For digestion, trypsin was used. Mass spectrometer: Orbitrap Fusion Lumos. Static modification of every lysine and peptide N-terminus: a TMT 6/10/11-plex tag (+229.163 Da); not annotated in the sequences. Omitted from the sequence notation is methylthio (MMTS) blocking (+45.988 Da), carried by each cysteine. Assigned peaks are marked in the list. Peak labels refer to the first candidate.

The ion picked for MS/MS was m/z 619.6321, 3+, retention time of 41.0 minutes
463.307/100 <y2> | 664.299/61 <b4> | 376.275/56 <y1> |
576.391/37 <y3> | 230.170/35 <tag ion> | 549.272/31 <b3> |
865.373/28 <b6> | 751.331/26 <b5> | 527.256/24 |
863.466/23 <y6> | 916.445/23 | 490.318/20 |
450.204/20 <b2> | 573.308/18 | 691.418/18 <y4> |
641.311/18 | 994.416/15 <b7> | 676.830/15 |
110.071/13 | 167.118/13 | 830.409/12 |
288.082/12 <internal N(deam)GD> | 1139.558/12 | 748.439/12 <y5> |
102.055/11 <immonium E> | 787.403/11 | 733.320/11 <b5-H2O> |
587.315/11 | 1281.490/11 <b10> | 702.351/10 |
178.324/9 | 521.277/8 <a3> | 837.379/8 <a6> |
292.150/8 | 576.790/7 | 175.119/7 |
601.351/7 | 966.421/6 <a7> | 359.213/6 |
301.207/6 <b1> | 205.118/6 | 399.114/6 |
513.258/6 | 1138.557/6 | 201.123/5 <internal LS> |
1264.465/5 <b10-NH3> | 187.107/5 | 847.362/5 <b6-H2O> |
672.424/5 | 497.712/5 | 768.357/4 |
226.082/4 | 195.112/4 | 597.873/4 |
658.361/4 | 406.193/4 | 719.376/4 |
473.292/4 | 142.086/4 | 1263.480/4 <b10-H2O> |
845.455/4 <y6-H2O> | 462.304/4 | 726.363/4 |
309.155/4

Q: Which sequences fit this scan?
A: {"ACVDSNEN(deam)GDLSK": "99%"}

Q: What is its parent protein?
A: Tripeptidyl-peptidase 2 (Tpp2, Q64514), residues 208 to 220; number of other genes with the same peptide: 2.

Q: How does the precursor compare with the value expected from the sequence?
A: Calculated m/z 619.6305 implies an error of +2.5 ppm.